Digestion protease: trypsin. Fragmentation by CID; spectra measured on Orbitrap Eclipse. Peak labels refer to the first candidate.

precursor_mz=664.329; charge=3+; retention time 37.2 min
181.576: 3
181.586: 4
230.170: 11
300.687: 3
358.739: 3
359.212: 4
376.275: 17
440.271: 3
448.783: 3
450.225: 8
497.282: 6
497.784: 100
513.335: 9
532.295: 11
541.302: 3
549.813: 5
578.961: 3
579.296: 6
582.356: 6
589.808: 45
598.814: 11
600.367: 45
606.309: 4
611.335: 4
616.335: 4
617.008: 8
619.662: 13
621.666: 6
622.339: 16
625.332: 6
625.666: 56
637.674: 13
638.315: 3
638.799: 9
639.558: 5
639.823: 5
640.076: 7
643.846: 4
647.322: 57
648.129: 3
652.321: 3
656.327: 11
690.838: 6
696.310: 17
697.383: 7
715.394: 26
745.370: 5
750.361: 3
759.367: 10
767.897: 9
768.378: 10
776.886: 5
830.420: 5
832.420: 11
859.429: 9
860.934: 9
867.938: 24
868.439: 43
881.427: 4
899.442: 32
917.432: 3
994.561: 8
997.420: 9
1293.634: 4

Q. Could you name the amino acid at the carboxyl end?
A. K, that is, lysine.

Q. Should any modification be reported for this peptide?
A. Yes, report a TMT 6/10/11-plex tag on the N-terminus, a TMT 6/10/11-plex tag on K2, phosphorylation on S5 and a TMT 6/10/11-plex tag on K10.

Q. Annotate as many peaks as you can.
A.
- y1 +K[+229.1629], 376.275
- y2 +H, 513.335
- y3 +S, 600.367
- y3(2+), 300.687
- y4 +D, 715.394
- y5 +D, 830.420
- y6 +S[+79.9663], 997.420
- b1 +[+229.1629]-E, 359.212
- b2(2+) +K[+229.1629], 358.739
- b3(2+) +Y, 440.271
- b4 +D, 994.561
- b4(2+), 497.784
- b6(2+) +S[+79.9663]D, 638.799
- b7(2+) +D, 696.310
- y3-18, 582.356
- y4-18, 697.383
- y6-98, 899.442
- y6-98(2+), 450.225
- y9-98(2+), 767.897
- b5-98(2+), 532.295
- b6-98(2+), 589.808
- b7-98, 1293.634
- b7-98(2+), 647.322
- b8-98(2+), 690.838
- b9-98(2+), 759.367
- whole tag, 230.170

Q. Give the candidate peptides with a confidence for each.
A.
* [+229.1629]-EK[+229.1629]YDS[+79.9663]DDSHK[+229.1629]: 99%

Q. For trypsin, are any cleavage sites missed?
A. 1, located after K2.

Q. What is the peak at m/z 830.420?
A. The annotation at m/z 830.420 is y5, which stands for the last 5 residues (DDSHK), charge 1+.